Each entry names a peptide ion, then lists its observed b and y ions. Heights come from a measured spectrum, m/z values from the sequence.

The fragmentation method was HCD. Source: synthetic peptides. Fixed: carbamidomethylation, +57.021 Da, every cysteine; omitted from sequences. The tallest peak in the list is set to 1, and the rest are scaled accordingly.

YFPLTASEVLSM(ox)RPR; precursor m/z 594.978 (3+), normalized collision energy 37
175.119 | 0.15 = y1
272.172 | 0.19 = y2
311.139 | 0.11 = b2
428.273 | 0.02 = y3
437.750 | 0.04 = y7^2+
545.787 | 0.11 = y9^2+
581.306 | 0.32 = y10^2+
631.830 | 1.00 = y11^2+
662.340 | 0.04 = y5
688.372 | 0.45 = y12^2+
736.898 | 0.79 = y13^2+
775.424 | 0.02 = y6

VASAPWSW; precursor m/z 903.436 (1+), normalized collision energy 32
171.113 | 0.05 = b2
205.097 | 0.08 = y1
258.145 | 0.11 = b3
292.129 | 0.17 = y2
329.182 | 0.05 = b4
426.235 | 0.06 = b5
478.208 | 0.15 = y3
575.261 | 1.00 = y4
612.314 | 0.05 = b6
646.298 | 0.10 = y5
699.346 | 0.03 = b7

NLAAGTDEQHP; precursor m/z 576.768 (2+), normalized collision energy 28
116.071 | 0.03 = y1
228.134 | 1.00 = b2
253.130 | 0.09 = y2
299.171 | 0.64 = b3
370.208 | 0.13 = b4
381.188 | 0.03 = y3
392.167 | 0.01 = y7^2+
427.230 | 0.01 = b5
427.686 | 0.02 = y8^2+
463.204 | 0.06 = y9^2+
510.231 | 0.05 = y4
519.746 | 0.03 = y10^2+
625.258 | 0.07 = y5
726.305 | 0.08 = y6
783.327 | 0.53 = y7
854.364 | 0.70 = y8
925.401 | 0.94 = y9
1038.485 | 0.02 = y10

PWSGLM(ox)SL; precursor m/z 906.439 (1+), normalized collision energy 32
219.134 | 0.07 = y2
284.139 | 1.00 = b2
366.169 | 0.58 = y3
371.171 | 0.66 = b3
428.193 | 0.91 = b4
479.253 | 0.05 = y4
536.275 | 0.06 = y5
541.277 | 0.74 = b5
623.307 | 0.32 = y6
688.312 | 0.26 = b6
775.344 | 0.14 = b7
809.386 | 0.10 = y7

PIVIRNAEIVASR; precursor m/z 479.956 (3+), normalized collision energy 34
175.119 | 0.04 = y1
211.144 | 0.09 = b2
262.151 | 0.01 = y2
310.213 | 0.01 = b3
333.188 | 0.05 = y3
432.257 | 0.08 = y4
447.264 | 0.02 = b8^2+
508.286 | 0.03 = y9^2+
545.341 | 0.06 = y5
564.828 | 0.16 = y10^2+
614.362 | 1.00 = y11^2+
670.904 | 0.52 = y12^2+
674.383 | 0.02 = y6
745.420 | 0.01 = y7
859.463 | 0.03 = y8
893.520 | 0.04 = b8

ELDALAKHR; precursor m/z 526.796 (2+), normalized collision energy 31
175.119 | 0.39 = y1
243.134 | 0.16 = b2
256.159 | 0.03 = y4^2+
312.178 | 0.43 = y2
312.701 | 0.09 = y5^2+
348.219 | 0.46 = y6^2+
358.161 | 0.21 = b3
405.733 | 0.48 = y7^2+
429.198 | 0.23 = b4
440.273 | 0.41 = y3
462.275 | 0.31 = y8^2+
511.310 | 1.00 = y4
542.282 | 0.07 = b5
613.319 | 0.04 = b6
624.394 | 0.55 = y5
695.431 | 0.36 = y6
810.458 | 0.89 = y7
878.473 | 0.02 = b8
923.542 | 0.02 = y8

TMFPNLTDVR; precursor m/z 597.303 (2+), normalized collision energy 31
175.119 | 0.04 = y1
233.095 | 0.48 = b2
274.187 | 0.38 = y2
380.164 | 0.04 = b3
389.214 | 0.02 = y3
407.725 | 0.30 = y7^2+
481.259 | 0.18 = y8^2+
490.262 | 0.08 = y4
603.346 | 0.08 = y5
717.389 | 0.15 = y6
814.442 | 1.00 = y7
961.510 | 0.33 = y8

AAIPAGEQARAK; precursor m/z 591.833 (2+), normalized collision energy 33
143.081 | 0.03 = b2
256.166 | 0.04 = b3
380.209 | 0.02 = y7^2+
415.728 | 0.03 = y8^2+
445.288 | 0.01 = y4
464.254 | 1.00 = y9^2+
520.796 | 0.08 = y10^2+
573.347 | 0.04 = y5
702.389 | 0.02 = y6
759.411 | 0.14 = y7
830.448 | 0.13 = y8
927.501 | 0.65 = y9

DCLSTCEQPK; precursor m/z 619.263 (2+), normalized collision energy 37
147.113 | 0.09 = y1
244.166 | 0.56 = y2
276.065 | 1.00 = b2
372.224 | 0.07 = y3
389.149 | 0.06 = b3
476.181 | 0.03 = b4
501.267 | 0.09 = y4
661.297 | 0.18 = y5
762.345 | 0.24 = y6
849.377 | 0.77 = y7
962.461 | 0.35 = y8

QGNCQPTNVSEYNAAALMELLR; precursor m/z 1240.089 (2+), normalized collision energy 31
175.119 | 0.26 = y1
186.087 | 0.08 = b2
288.203 | 0.11 = y2
300.130 | 0.41 = b3
401.287 | 0.18 = y3
460.161 | 0.29 = b4
530.330 | 0.24 = y4
588.219 | 0.24 = b5
661.370 | 0.27 = y5
685.272 | 0.03 = b6
774.454 | 0.25 = y6
786.320 | 0.04 = b7
845.491 | 0.33 = y7
916.528 | 0.32 = y8
946.483 | 0.12 = y17^2+
987.566 | 0.19 = y9
999.431 | 0.06 = b9
1101.609 | 0.33 = y10
1264.672 | 0.35 = y11
1393.714 | 0.24 = y12
1480.746 | 1.00 = y13
1579.815 | 0.26 = y14
1693.858 | 0.14 = y15
1794.906 | 0.07 = y16
1891.958 | 0.64 = y17

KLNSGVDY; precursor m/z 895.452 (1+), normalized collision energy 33
297.108 | 0.29 = y2
356.229 | 0.47 = b3
443.261 | 0.36 = b4
500.283 | 0.24 = b5
599.351 | 0.92 = b6
654.273 | 0.18 = y6
714.378 | 1.00 = b7

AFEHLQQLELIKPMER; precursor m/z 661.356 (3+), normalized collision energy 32
175.119 | 0.14 = y1
219.113 | 0.12 = b2
266.631 | 0.04 = y4^2+
304.162 | 0.01 = y2
330.679 | 0.12 = y5^2+
348.155 | 0.01 = b3
363.682 | 0.03 = b6^2+
387.221 | 0.02 = y6^2+
427.711 | 0.09 = b7^2+
435.202 | 0.03 = y3
443.763 | 0.07 = y7^2+
484.253 | 0.05 = b8^2+
485.214 | 0.11 = b4
508.284 | 0.04 = y8^2+
532.255 | 1.00 = y4
548.775 | 0.07 = b9^2+
564.826 | 0.03 = y9^2+
598.298 | 0.11 = b5
628.855 | 0.04 = y10^2+
660.350 | 0.43 = y5
692.884 | 0.07 = y11^2+
726.357 | 0.11 = b6
749.427 | 0.13 = y12^2+
773.434 | 0.25 = y6
774.433 | 0.09 = b13^2+
817.956 | 0.09 = y13^2+
854.416 | 0.15 = b7
882.477 | 0.05 = y14^2+
886.518 | 0.15 = y7
967.500 | 0.07 = b8
1015.560 | 0.11 = y8
1096.542 | 0.15 = b9
1128.645 | 0.04 = y9
1209.626 | 0.08 = b10
1256.703 | 0.02 = y10
1322.710 | 0.03 = b11
1384.762 | 0.02 = y11